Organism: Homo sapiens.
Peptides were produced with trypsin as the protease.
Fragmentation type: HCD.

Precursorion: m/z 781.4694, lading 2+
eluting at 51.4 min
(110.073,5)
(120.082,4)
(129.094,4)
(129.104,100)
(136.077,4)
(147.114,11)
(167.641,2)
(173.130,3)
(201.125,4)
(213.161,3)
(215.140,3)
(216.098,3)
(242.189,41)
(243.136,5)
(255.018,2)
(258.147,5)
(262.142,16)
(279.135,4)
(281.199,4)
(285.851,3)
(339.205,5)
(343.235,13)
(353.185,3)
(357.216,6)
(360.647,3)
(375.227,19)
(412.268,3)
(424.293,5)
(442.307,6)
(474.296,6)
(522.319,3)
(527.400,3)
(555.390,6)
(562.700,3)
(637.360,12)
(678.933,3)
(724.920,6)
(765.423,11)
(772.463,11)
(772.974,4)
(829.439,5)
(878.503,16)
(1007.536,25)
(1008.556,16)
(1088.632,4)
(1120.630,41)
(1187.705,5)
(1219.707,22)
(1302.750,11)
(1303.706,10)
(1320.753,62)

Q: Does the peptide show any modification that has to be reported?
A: Negative.

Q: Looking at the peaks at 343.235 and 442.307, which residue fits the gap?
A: The interval measures 99.072 and matches valine (V), residue mass 99.068.

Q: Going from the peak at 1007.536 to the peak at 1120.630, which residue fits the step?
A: The spacing comes out at 113.094. That corresponds to leucine or isoleucine (L/I), residue mass 113.084.

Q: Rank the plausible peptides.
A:
1. LKTVLELQYVLDK (almost certain)

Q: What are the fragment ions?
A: 129.104 -> y1-H2O+; 136.077 -> immonium Y; 147.114 -> y1+; 173.130 -> internal TV-CO; 201.125 -> internal TV; 213.161 -> internal VL; 215.140 -> internal LE-CO; 242.189 -> b2+; 243.136 -> internal LE; 262.142 -> y2+; 343.235 -> b3+; 357.216 -> y3-H2O+; 375.227 -> y3+; 424.293 -> b4-H2O+; 442.307 -> b4+; 474.296 -> y4+; 555.390 -> b5+; 637.360 -> y5+; 724.920 -> y12++; 765.423 -> y6+; 772.463 -> prec-H2O++; 878.503 -> y7+; 1007.536 -> y8+; 1088.632 -> b9+; 1120.630 -> y9+; 1187.705 -> b10+; 1219.707 -> y10+; 1302.750 -> y11-H2O+; 1303.706 -> y11-NH3+; 1320.753 -> y11+